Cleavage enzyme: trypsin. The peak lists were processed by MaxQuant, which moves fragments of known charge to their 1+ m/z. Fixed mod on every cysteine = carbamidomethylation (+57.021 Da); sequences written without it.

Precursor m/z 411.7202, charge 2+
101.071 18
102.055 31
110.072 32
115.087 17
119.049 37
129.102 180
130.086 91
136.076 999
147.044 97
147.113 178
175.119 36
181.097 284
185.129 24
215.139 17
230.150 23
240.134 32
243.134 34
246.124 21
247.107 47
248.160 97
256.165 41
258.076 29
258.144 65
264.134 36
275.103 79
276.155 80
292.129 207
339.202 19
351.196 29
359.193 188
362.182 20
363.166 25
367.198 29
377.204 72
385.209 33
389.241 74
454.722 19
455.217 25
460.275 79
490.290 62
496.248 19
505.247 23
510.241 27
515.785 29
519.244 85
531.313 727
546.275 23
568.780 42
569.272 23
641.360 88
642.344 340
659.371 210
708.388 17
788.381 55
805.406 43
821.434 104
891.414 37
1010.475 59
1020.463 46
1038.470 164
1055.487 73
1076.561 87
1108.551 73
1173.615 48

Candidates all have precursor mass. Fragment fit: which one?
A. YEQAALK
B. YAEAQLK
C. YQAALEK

Option C: YQAALEK.

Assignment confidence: very high
Explained peaks: 101.071 imm(Q); 102.055 imm(E); 129.102 y_1-H2O; 130.086 y_1-NH3; 136.076 imm(Y); 147.113 y_1; 185.129 int. AL; 215.139 int. LE-CO; 243.134 int. LE; 256.165 int. AAL; 258.144 y_2-H2O; 264.134 a_2; 275.103 b_2-NH3; 276.155 y_2; 292.129 b_2; 363.166 b_3; 385.209 int. AALE; 389.241 y_3; 460.275 y_4; 531.313 y_5; 641.360 y_6-H2O; 642.344 y_6-NH3; 659.371 y_6